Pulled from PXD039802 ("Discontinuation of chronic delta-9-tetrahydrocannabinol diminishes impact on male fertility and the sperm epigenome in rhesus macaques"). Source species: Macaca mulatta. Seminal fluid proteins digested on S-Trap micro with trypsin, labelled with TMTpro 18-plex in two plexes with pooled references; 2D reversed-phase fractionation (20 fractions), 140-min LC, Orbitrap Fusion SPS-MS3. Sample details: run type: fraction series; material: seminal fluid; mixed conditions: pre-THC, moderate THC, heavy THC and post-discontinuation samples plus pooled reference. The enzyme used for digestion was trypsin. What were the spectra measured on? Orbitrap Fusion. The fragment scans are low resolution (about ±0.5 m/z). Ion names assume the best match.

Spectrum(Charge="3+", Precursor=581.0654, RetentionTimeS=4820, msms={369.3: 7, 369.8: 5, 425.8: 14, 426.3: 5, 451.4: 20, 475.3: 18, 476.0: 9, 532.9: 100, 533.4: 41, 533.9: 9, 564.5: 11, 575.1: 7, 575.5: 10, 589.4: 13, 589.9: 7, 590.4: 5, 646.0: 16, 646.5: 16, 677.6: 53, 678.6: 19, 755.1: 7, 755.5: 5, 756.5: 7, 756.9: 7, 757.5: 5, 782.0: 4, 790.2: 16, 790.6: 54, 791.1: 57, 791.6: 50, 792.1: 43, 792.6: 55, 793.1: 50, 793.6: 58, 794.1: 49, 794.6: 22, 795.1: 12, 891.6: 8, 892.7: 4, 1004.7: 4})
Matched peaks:
369.3: b1²⁺
425.8: b2²⁺
451.4: y1
475.3: b3²⁺
532.9: b4²⁺
564.5: y2
575.1: prec-H2O³⁺
589.4: b5²⁺
646.0: b6²⁺
677.6: y3
678.6: y3 M+1
792.6: y4
891.6: y5
892.7: y5 M+1
1004.7: y6
Best match: [+304.2071]-K[+304.2071]IVDLLK[+304.2071] [very strong, 99%]
PTMs: a TMTpro tag on the N-terminus, a TMTpro tag on K1 and a TMTpro tag on K7
Precursor mass error: +2.8 ppm
Share of listed intensity explained: 39%